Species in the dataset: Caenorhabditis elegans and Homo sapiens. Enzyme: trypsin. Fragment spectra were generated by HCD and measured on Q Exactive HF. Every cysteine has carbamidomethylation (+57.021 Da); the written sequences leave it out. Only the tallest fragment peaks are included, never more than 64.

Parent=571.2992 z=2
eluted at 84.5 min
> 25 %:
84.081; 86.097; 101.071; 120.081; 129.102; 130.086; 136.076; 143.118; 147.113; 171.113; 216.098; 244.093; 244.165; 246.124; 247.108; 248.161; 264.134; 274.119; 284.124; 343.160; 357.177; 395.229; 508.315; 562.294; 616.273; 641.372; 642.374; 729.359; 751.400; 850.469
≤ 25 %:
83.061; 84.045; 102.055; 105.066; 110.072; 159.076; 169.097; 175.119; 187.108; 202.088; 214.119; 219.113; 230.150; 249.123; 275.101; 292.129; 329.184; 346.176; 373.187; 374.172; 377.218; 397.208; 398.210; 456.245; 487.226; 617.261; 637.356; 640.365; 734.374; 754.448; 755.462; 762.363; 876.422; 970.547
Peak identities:
147.11,y1
248.16,y2
395.23,y3
508.32,y4
637.36,y5
751.40,y6
850.47,y7
292.13,b2
129.10,y1-H2O
130.09,y1-NH3
230.15,y2-H2O
377.22,y3-H2O
734.37,y6-NH3
274.12,b2-H2O
275.10,b2-NH3
373.19,b3-H2O
374.17,b3-NH3
487.23,b4-H2O
616.27,b5-H2O
617.26,b5-NH3
729.36,b6-H2O
876.42,b7-H2O
101.07,a1
264.13,a2
562.29,p-H2O^2
214.12,int. VN
216.10,int. NE-CO
244.09,int. NE
249.12,int. FT
343.16,int. VNE
357.18,int. NEI
456.25,int. VNEI
84.05,imm E-H2O
84.08,imm K-NH3
86.10,imm L/I
102.06,imm E
120.08,imm F
136.08,imm Y
Suggested sequence: QYVNEIFTK, probability 0.99
Calculated monoisotopic mass: 1140.5815 Da; Mass error: +2.0 ppm; Bond coverage: 7 of 8; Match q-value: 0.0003; Precursor neutral mass: 1140.584 Da; Stretches of unproven order: Q1-Y2